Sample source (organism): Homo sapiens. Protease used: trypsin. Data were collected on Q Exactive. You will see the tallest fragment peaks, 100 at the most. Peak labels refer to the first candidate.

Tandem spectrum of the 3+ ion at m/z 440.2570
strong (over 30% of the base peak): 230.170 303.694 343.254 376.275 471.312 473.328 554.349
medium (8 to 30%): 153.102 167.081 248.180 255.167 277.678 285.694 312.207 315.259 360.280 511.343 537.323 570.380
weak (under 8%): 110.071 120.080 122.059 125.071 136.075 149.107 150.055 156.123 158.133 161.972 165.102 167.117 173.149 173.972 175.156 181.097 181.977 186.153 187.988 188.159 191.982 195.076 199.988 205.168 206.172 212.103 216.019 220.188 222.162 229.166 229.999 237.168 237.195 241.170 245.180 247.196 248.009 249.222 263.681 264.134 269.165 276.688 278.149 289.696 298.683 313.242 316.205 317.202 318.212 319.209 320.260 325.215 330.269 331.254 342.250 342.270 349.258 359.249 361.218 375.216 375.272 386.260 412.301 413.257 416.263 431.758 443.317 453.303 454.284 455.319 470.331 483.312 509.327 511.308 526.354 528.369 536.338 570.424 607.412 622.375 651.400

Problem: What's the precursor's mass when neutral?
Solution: The calculation (m/z − 1.00728) × 3 returns 1317.749 Da.

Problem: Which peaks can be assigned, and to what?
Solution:
mz,ion
230.170,intact tag
237.168,y2^2
285.694,y3^2
315.259,a1
343.254,b1
359.249,y1-NH3
376.275,y1
443.317,a2
453.303,b2-H2O
454.284,b2-NH3
455.319,y2-H2O
471.312,b2
473.328,y2
554.349,b3-H3PO4
570.380,y3
651.400,b4-H3PO4

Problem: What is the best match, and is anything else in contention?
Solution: [+229.1629]-IQT[+79.9663]PPPK[+229.1629]
Probability correct: 0.99

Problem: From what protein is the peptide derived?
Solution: Protein PRRC2A (PRRC2A, P48634), residues 876 to 882.

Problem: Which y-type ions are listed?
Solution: y1, y2 and y3.